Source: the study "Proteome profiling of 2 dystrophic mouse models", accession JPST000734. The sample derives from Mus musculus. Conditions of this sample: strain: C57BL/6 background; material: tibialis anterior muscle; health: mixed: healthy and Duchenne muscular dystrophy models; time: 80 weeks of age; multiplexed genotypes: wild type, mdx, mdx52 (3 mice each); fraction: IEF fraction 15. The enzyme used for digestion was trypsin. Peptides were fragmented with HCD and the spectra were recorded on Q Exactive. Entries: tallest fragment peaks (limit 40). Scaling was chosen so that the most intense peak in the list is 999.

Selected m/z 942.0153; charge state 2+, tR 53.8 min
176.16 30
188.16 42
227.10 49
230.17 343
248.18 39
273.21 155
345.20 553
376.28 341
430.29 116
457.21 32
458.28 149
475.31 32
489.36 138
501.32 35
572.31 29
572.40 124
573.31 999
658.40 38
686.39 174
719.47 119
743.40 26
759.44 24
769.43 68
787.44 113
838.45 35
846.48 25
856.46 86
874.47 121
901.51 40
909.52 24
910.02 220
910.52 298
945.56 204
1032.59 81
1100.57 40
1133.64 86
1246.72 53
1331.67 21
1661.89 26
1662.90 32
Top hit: [TMT6plex]-DIDITSPEFM[Oxidation]IK[TMT6plex]
Estimated confidence: confident
Modifications: a TMT 6/10/11-plex tag on the N-terminus, oxidation on M10 and a TMT 6/10/11-plex tag on K12 | Chemical formula: C79[13C]8H141N15[15N]2O26S | Precursor error: -0.2 ppm | Protein's organism: Mus musculus
Fragment assignments: 227.10 -> PE internal | 230.17 -> whole tag | 345.20 -> b1 | 376.28 -> y1 | 430.29 -> a2 | 458.28 -> b2 | 489.36 -> y2 | 572.40 -> y3-CH4SO | 573.31 -> b3 | 658.40 -> a4 | 686.39 -> b4 | 719.47 -> y4-CH4SO | 759.44 -> a5 | 769.43 -> b5-H2O | 787.44 -> b5 | 846.48 -> a6 | 856.46 -> b6-H2O | 874.47 -> b6 | 910.02 -> precursor-CH4SO²⁺ | 910.52 -> precursor-CH4SO²⁺+i | 945.56 -> y6-CH4SO | 1032.59 -> y7-CH4SO | 1100.57 -> b8 | 1133.64 -> y8-CH4SO | 1246.72 -> y9-CH4SO